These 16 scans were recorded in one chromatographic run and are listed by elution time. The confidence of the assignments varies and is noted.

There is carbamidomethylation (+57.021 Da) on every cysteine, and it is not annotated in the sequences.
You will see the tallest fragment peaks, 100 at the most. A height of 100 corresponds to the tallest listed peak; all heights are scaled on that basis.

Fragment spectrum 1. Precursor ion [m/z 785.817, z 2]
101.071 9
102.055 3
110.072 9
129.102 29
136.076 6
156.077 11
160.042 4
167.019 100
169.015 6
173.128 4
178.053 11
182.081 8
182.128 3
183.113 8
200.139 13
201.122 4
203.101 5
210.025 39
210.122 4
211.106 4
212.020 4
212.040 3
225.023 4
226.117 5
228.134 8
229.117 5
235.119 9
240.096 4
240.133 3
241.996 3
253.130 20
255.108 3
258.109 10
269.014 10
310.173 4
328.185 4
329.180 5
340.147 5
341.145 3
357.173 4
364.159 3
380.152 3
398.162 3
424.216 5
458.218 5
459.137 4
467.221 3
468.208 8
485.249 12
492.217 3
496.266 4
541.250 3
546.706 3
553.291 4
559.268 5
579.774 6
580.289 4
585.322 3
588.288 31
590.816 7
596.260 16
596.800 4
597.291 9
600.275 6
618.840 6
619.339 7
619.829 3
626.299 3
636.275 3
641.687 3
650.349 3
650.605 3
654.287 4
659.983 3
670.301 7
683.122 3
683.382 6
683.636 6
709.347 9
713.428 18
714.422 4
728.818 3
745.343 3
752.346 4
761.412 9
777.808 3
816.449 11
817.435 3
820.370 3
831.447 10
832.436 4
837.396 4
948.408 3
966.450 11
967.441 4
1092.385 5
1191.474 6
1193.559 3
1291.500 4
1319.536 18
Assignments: -
Call: none found
Precursor neutral mass: 1569.619 Da

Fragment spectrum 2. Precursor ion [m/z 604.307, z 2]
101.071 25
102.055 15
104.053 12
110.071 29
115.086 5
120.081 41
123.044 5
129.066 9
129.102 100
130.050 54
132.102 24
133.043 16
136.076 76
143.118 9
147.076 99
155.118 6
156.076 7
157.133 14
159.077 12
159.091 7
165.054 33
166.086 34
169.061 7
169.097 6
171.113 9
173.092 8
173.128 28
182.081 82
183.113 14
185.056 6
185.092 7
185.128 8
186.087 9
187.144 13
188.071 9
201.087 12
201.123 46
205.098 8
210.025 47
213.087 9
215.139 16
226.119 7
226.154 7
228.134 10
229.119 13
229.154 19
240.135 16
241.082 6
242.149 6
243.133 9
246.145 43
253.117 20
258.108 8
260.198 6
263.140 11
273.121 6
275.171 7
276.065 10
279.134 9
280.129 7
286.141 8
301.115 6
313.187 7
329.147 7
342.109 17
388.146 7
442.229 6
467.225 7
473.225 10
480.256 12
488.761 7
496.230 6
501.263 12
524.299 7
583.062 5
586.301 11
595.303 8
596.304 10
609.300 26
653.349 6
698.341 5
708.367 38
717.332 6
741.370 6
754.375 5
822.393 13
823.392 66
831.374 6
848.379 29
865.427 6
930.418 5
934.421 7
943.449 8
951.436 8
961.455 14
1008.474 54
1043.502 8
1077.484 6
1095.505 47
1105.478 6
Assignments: -
Call: no confident match
Precursor neutral mass: 1206.599 Da

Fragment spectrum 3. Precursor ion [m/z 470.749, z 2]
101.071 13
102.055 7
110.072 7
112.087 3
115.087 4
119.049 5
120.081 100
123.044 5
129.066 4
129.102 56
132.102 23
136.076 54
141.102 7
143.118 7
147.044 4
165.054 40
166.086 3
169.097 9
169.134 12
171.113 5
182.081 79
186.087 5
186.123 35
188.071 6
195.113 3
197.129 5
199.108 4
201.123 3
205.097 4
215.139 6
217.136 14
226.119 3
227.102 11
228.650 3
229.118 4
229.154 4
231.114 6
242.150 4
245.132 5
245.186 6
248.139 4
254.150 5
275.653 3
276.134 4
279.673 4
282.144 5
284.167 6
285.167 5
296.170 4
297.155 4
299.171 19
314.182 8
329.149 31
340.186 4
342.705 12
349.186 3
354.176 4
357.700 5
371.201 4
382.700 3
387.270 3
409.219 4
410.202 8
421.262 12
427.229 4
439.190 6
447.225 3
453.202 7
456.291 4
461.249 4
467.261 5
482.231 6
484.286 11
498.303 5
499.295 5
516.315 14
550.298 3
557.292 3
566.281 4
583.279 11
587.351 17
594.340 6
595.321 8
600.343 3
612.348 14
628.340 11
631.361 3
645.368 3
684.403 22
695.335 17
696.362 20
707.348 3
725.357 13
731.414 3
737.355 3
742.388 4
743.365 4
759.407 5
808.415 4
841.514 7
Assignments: y1 at 182.081; y2 at 329.149; b2 at 186.123; b3 at 314.182; b4 at 371.201; b5 at 484.286; b6 at 612.348; b7 at 759.407; b2-NH3 at 169.097; b3-H2O at 296.170; b3-NH3 at 297.155; b4-NH3 at 354.176; b5-NH3 at 467.261; b6-H2O at 594.340; b6-NH3 at 595.321; b7-NH3 at 742.388; a5 at 456.291; internal-QGI at 299.171; internal-QGIQ at 427.229; Imm-Q at 101.071; Imm-F at 120.081; Imm-Y at 136.076
Call: GKQGIQFY
Certainty: 95%
Share of listed intensity explained: 42%
Precursor neutral mass: 939.483 Da

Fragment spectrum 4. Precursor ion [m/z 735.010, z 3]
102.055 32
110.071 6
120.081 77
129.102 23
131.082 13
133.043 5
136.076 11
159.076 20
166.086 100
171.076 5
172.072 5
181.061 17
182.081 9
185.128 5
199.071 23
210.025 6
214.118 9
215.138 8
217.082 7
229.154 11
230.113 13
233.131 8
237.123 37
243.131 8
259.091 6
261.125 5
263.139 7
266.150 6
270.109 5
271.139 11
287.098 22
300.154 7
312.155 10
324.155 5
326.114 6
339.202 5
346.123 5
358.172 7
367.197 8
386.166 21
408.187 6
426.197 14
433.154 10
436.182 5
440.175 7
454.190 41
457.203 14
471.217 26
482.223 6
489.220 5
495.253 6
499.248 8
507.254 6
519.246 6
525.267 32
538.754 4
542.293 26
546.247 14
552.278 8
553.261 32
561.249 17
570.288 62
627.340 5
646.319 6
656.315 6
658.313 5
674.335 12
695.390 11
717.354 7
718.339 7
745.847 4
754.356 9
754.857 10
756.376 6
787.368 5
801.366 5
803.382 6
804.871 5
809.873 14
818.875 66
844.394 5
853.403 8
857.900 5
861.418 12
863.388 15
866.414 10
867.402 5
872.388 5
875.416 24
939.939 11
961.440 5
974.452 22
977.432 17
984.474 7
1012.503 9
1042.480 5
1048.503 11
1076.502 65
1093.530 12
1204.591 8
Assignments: -
Call: no reliable match
Precursor neutral mass: 2202.008 Da

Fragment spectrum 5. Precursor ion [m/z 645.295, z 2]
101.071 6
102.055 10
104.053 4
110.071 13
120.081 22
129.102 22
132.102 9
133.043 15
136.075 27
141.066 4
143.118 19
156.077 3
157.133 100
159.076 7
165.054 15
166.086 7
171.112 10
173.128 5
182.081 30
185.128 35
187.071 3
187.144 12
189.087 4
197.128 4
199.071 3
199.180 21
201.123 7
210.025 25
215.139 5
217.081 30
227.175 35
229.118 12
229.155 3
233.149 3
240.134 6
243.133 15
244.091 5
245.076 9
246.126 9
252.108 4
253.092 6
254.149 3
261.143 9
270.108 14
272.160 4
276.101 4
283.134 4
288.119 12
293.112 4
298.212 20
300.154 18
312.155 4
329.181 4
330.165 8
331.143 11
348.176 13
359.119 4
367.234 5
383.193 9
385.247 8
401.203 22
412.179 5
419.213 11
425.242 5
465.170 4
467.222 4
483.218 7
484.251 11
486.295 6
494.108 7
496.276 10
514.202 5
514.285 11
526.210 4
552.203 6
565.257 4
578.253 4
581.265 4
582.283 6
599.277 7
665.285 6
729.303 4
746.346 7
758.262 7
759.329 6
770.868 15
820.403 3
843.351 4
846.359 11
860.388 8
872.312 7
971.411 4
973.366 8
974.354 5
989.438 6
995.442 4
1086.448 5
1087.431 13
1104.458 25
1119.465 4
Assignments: y1 at 182.081; y6 at 759.329; y7 at 846.359; y9 at 1119.465; b2 at 171.112; b3 at 331.143; a2 at 143.118; Imm-H at 110.071; Imm-C(cam) at 133.043; Imm-Y at 136.075
Call: AVCISPDHDIY
Certainty: 85%
Lower-ranked matches: other - 15%
Share of listed intensity explained: 14%
Precursor neutral mass: 1288.575 Da

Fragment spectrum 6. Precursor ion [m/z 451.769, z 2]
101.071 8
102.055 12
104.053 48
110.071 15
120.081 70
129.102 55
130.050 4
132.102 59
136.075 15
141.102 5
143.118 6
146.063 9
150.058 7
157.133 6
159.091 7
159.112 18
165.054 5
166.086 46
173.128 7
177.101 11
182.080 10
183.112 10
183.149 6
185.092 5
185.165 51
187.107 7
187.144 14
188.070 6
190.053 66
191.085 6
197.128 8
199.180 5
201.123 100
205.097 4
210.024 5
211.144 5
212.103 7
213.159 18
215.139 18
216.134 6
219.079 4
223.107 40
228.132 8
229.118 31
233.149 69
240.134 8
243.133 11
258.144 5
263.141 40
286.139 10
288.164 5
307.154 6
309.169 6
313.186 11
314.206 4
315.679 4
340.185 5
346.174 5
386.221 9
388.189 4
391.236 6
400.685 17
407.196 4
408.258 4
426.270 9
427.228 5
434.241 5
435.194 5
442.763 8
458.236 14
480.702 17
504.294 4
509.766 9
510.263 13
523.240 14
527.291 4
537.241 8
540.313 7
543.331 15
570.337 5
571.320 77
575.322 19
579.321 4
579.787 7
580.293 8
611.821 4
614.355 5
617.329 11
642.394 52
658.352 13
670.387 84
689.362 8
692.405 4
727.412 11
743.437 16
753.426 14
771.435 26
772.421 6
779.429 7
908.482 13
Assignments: y1 at 132.102; y2 at 233.149; b4 at 458.236; b5 at 571.320; b6 at 670.387; b7 at 771.435; b7(2+) at 386.221; y2-H2O at 215.139; y3-H2O at 314.206; b7-H2O at 753.426; a6 at 642.394; a7 at 743.437; prec-H2O(2+) at 442.763; Imm-E at 102.055
Call: RAETLVTL
Certainty: 65%
Lower-ranked matches: other - 35%
Precursor neutral mass: 901.523 Da

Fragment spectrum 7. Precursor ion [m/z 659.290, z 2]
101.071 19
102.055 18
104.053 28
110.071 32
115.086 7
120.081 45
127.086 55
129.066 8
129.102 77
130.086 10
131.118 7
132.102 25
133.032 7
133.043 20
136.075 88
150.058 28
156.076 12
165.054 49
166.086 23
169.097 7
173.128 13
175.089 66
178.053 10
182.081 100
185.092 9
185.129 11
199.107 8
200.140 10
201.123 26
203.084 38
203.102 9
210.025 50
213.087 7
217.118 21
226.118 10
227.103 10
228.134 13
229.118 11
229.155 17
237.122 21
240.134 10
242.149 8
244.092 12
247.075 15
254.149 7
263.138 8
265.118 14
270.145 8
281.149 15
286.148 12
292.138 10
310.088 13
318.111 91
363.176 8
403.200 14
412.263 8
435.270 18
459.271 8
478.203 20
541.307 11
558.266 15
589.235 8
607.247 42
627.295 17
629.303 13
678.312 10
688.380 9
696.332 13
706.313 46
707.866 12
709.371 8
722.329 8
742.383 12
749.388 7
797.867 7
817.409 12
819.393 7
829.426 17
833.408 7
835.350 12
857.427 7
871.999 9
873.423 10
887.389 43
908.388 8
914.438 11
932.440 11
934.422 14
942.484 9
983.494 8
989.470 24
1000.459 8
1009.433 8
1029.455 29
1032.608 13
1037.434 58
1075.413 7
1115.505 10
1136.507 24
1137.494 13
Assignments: y1 at 182.081; y2 at 281.149; y8 at 887.389; y10 at 1115.505; b2 at 203.084; b3 at 318.111; b7 at 722.329; b9 at 908.388; b10 at 1037.434; b11 at 1136.507; y2-H2O at 263.138; a2 at 175.089; a10 at 1009.433; internal-PGH at 292.138; internal-PGHA at 363.176; internal-PGHAD at 478.203; internal-PGHADE at 607.247; Imm-E at 102.055; Imm-M at 104.053; Imm-H at 110.071; Imm-Y at 136.075
Call: AMDLPGHADEVY
Certainty: 98%
Share of listed intensity explained: 37%
Precursor neutral mass: 1316.565 Da

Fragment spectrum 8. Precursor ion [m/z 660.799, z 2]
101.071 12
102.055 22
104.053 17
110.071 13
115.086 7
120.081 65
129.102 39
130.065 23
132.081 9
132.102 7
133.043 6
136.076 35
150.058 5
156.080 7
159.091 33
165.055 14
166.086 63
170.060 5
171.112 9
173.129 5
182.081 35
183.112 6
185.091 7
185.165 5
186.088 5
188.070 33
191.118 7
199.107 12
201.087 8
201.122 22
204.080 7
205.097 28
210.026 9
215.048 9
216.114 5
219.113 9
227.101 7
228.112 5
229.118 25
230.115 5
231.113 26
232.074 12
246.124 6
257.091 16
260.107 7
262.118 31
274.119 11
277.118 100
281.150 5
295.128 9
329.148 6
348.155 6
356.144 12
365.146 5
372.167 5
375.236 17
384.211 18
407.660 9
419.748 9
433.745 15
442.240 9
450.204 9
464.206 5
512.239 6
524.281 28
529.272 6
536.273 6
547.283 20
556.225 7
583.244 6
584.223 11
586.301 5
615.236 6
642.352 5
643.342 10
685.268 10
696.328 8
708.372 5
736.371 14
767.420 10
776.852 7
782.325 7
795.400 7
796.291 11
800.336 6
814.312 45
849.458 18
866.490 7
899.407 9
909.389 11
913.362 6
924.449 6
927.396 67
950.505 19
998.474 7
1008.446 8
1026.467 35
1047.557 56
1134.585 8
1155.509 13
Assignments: y1 at 166.086; y2 at 295.128; b2 at 232.074; b6 at 584.223; b7 at 685.268; b8 at 814.312; b8(2+) at 407.660; b9 at 927.396; b9(2+) at 464.206; b10 at 1026.467; b11 at 1155.509; y2-H2O at 277.118; b9-H2O at 909.389; b10-H2O at 1008.446; a2 at 204.080; a6 at 556.225; a9 at 899.407; a10 at 998.474; Imm-E at 102.055; Imm-H at 110.071; Imm-F at 120.081; Imm-C(cam) at 133.043
Call: ACSAGHTEIVEF
Certainty: 95%
Share of listed intensity explained: 35%
Precursor neutral mass: 1319.583 Da

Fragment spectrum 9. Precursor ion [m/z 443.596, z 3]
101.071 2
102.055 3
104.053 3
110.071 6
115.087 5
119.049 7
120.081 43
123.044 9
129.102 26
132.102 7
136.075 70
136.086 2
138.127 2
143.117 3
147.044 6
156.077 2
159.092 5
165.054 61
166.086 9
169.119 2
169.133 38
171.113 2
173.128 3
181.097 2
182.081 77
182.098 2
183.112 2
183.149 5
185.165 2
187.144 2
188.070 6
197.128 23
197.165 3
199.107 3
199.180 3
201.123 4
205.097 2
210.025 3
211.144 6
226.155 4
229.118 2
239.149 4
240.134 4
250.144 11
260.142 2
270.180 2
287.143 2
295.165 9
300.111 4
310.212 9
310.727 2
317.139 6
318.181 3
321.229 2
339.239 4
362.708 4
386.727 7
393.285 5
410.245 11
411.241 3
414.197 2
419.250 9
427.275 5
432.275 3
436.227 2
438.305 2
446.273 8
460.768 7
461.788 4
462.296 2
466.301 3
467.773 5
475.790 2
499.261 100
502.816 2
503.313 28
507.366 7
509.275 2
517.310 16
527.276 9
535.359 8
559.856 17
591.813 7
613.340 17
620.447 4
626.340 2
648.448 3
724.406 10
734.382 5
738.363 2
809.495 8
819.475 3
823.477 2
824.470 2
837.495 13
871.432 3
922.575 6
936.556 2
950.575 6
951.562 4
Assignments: -
Call: unassigned
Precursor neutral mass: 1327.766 Da

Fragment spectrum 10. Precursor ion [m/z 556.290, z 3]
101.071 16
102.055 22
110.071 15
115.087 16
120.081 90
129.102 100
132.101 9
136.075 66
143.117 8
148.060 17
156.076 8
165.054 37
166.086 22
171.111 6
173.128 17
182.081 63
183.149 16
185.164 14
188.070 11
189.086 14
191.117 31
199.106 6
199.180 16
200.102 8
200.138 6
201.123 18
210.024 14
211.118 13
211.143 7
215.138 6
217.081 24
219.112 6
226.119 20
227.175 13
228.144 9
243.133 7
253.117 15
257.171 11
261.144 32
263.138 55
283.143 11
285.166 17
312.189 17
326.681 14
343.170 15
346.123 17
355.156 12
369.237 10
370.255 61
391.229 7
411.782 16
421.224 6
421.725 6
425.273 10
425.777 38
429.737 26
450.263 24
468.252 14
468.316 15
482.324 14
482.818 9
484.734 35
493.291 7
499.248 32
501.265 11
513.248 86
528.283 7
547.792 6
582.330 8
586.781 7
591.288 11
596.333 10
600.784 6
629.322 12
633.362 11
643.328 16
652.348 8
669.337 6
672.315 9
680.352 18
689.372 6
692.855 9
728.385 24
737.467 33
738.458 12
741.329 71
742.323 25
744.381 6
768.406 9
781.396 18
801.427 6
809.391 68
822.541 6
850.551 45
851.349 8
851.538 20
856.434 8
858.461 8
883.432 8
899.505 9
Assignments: y1 at 166.086; y2 at 263.138; y3 at 391.229; y5 at 633.362; y7 at 858.461; y7(2+) at 429.737; y11(2+) at 689.372; b2 at 219.112; b6 at 680.352; b7 at 809.391; y6-NH3 at 744.381; y7-NH3(2+) at 421.224; a2 at 191.117; a7 at 781.396; Imm-Q at 101.071; Imm-E at 102.055; Imm-F at 120.081; Imm-Y at 136.075; y7-NH3(2+) M+1 at 421.725
Call: AFARAYEPQELKPF
Certainty: 98%
Share of listed intensity explained: 25%
Precursor neutral mass: 1665.848 Da

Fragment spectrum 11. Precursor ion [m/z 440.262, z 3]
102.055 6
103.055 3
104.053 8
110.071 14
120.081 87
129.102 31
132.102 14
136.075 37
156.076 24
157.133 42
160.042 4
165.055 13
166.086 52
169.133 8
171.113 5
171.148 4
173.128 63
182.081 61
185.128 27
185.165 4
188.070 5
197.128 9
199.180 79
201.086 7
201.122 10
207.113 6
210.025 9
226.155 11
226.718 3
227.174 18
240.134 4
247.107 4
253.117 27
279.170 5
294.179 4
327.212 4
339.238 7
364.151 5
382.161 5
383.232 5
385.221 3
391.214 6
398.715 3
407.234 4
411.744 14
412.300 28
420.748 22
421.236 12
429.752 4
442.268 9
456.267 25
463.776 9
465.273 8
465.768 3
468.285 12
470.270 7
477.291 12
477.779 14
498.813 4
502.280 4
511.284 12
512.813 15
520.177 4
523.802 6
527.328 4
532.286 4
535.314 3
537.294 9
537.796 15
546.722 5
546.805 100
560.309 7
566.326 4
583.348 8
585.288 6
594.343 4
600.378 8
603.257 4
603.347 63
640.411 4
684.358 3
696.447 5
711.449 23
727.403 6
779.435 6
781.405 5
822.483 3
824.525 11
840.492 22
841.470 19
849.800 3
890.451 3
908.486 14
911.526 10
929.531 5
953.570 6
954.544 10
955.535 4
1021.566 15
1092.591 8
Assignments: y1 at 182.081; y2 at 253.117; y3 at 382.161; y6 at 779.435; y7 at 908.486; y8 at 1021.566; y8(2+) at 511.284; y9 at 1092.591; y9(2+) at 546.805; y10(2+) at 603.347; b2 at 227.174; b6 at 696.447; y3-H2O at 364.151; y8-H2O(2+) at 502.280; y9-H2O(2+) at 537.796; y10-H2O(2+) at 594.343; a2 at 199.180; internal-LKEA at 442.268; internal-ALER at 470.270; internal-ERLK at 527.328; Imm-E at 102.055; Imm-Y at 136.075
Call: ILALERLKEAY
Certainty: 99%
Share of listed intensity explained: 36%
Precursor neutral mass: 1317.764 Da

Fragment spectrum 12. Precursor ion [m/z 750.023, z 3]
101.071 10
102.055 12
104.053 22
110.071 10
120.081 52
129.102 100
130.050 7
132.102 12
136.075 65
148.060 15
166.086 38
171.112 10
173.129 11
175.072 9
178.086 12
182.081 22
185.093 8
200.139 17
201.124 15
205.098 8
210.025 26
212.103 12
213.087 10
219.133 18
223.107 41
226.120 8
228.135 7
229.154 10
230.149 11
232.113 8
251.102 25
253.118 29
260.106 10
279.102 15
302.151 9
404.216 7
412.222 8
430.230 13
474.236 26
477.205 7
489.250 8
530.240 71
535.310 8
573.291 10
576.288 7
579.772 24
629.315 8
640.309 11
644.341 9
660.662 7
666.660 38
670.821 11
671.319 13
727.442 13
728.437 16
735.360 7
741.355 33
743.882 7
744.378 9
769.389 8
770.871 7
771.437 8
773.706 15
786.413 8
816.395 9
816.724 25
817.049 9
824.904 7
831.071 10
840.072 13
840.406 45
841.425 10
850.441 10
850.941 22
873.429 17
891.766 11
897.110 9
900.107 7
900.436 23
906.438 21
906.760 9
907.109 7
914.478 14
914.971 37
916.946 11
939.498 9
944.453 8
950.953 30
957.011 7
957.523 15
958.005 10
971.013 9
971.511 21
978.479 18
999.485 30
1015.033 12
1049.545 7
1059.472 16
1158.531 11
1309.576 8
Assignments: y1 at 166.086; y2 at 253.118; y5 at 640.309; y6 at 741.355; y8 at 939.498; y16(2+) at 950.953; y17(2+) at 999.485; y17(3+) at 666.660; b2 at 251.102; b11 at 1309.576; a2 at 223.107; internal-VTKC at 489.250; Imm-E at 102.055; Imm-F at 120.081; Imm-Y at 136.075
Call: YSPPERTESFDVVTKCVSF
Certainty: 90%
Share of listed intensity explained: 26%
Precursor neutral mass: 2247.047 Da

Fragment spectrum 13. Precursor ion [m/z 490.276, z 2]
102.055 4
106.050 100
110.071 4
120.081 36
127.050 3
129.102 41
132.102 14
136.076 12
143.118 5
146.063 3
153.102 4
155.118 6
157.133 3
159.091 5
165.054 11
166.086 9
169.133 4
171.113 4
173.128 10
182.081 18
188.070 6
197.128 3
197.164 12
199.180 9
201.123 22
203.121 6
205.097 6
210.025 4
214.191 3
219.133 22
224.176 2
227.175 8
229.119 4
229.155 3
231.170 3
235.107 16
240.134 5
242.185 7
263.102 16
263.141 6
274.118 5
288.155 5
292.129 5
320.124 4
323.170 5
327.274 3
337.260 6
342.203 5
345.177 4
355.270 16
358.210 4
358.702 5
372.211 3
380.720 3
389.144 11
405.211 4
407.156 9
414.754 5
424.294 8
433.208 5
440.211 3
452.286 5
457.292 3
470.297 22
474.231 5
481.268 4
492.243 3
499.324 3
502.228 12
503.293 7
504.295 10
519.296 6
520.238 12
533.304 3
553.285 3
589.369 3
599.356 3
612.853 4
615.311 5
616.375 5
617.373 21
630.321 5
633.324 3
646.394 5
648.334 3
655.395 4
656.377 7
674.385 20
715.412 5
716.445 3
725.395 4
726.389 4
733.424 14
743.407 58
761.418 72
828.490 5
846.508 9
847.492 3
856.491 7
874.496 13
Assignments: -
Call: no peptide assigned
Precursor neutral mass: 978.537 Da

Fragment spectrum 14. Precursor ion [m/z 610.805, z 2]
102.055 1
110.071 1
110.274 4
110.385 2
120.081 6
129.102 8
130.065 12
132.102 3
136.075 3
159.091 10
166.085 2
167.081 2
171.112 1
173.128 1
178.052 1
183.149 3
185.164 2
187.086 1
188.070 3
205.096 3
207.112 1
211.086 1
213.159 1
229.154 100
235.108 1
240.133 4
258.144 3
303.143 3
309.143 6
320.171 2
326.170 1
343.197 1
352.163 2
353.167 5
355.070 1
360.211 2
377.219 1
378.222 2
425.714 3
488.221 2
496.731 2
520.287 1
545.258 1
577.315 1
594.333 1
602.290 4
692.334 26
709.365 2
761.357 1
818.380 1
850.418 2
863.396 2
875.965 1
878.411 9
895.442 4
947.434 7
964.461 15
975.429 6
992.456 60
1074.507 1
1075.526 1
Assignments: y1 at 132.102; y2 at 229.154; y3 at 343.197; b2 at 320.171; b4 at 520.287; b6 at 692.334; b7 at 878.411; b8 at 992.456; b8(2+) at 496.731; b9(2+) at 545.258; y3-NH3 at 326.170; b2-NH3 at 303.143; b8-NH3 at 975.429; b8-NH3(2+) at 488.221; a7 at 850.418; a8 at 964.461; prec-NH3(2+) at 602.290; internal-LSG-H2O at 240.133; internal-LSG at 258.144; Imm-Y at 136.075; Imm-W at 159.091
Call: YRLSGDWNPL
Certainty: 99%
Share of listed intensity explained: 71%
Precursor neutral mass: 1219.595 Da

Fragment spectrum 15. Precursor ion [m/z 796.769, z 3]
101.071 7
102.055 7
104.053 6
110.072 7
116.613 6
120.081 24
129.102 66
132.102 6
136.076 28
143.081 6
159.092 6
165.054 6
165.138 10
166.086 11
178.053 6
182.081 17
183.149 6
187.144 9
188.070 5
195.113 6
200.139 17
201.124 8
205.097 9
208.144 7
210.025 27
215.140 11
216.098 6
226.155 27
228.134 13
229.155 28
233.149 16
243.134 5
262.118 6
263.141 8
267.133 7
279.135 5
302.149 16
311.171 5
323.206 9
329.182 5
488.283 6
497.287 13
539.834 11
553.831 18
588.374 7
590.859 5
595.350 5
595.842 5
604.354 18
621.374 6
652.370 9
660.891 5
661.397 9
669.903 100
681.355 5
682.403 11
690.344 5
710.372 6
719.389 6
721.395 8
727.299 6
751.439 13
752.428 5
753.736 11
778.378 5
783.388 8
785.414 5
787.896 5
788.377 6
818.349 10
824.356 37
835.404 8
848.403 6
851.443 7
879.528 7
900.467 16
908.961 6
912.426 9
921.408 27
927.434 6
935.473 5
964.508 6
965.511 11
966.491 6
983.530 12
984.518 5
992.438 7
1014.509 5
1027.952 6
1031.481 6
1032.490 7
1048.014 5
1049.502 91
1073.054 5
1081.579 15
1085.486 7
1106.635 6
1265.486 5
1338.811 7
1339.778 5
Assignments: -
Call: none found
Precursor neutral mass: 2387.285 Da

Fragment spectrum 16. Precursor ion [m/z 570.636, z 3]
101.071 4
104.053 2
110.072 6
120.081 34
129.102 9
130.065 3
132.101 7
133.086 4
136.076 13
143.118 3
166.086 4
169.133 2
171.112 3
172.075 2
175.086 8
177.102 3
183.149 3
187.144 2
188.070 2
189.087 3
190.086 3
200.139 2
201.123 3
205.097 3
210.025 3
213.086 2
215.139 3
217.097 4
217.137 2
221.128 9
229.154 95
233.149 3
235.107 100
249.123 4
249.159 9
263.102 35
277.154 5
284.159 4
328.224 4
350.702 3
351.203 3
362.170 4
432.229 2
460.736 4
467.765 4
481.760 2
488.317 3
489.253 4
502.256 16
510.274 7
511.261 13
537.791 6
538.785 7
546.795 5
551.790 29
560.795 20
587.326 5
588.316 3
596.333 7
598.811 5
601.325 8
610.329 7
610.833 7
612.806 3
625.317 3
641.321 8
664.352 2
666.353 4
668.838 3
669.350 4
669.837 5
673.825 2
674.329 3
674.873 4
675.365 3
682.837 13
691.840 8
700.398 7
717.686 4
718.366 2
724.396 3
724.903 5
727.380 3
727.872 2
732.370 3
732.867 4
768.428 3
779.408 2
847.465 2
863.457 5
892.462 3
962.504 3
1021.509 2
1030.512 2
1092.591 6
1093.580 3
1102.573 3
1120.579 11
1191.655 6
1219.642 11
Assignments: y1 at 132.101; y2 at 229.154; y3 at 328.224; y13(2+) at 674.873; y14(2+) at 724.396; b2 at 263.102; b3 at 362.170; b9 at 1030.512; b11(2+) at 612.806; b12(2+) at 641.321; b13(2+) at 691.840; y13-NH3(2+) at 666.353; b13-H2O(2+) at 682.837; b14-H2O(2+) at 732.370; b14-NH3(2+) at 732.867; a2 at 235.107; internal-TV at 201.123; Imm-H at 110.072; Imm-F at 120.081; y14(2+) M+1 at 724.903
Call: DFVGNIRLDGHGTVPL
Certainty: 95%
Share of listed intensity explained: 46%
Precursor neutral mass: 1708.886 Da

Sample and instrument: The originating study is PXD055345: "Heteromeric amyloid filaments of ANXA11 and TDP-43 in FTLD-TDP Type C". The origin of the sample is Homo sapiens. Sample conditions: material: prefrontal cortex, sarkosyl-insoluble filament extract; clinical group: FTLD-TDP type C; extract: sarkosyl-insoluble, chymotrypsin digest; fraction: 1. Protease: chymotrypsin. MS2 spectra: HCD, acquired on Q Exactive Plus.